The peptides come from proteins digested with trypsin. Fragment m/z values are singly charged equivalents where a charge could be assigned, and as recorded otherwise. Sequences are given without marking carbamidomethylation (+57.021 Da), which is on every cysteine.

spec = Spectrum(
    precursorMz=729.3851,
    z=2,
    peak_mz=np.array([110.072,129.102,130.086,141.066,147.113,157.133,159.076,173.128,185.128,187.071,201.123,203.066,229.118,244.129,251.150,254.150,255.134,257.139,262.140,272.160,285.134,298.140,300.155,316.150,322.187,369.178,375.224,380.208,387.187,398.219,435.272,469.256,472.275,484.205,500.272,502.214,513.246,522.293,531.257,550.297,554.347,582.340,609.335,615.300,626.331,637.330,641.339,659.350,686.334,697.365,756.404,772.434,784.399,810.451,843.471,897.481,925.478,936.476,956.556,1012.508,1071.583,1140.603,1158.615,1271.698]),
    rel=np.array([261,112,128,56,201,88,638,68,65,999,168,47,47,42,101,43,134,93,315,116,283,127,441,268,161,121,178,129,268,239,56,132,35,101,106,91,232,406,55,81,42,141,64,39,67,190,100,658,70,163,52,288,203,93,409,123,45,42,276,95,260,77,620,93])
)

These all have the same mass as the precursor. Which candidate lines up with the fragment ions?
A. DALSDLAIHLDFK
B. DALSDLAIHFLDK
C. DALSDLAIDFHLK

DALSDLAIHFLDK, option B. Match counts for b and y ions: 16 for A, 18 for B and 14 for C.

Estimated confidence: 99%
Peak identities:
mz,ion
110.07,imm. H
129.10,y1-H2O
130.09,y1-NH3
147.11,y1
157.13,int. AL-CO
159.08,a2
173.13,int. LS-CO
185.13,int. AL
187.07,b2
201.12,int. LS
203.07,int. SD
229.12,int. DL
244.13,y2-H2O
251.15,int. IH
257.14,int. HF-CO
262.14,y2
272.16,a3
285.13,int. HF
298.14,int. LSD-H2O
300.16,b3
316.15,int. LSD
322.19,int. AIH
369.18,b4-H2O
375.22,y3
387.19,b4
398.22,int. IHF
435.27,int. LAIH
469.26,int. AIHF
484.21,b5-H2O
502.21,b5
513.25,int. HFLD
522.29,y4
615.30,b6
641.34,y5-H2O
659.35,y5
686.33,b7
772.43,y6
843.47,y7
936.48,b9
956.56,y8
1071.58,y9
1140.60,y10-H2O
1158.62,y10
1271.70,y11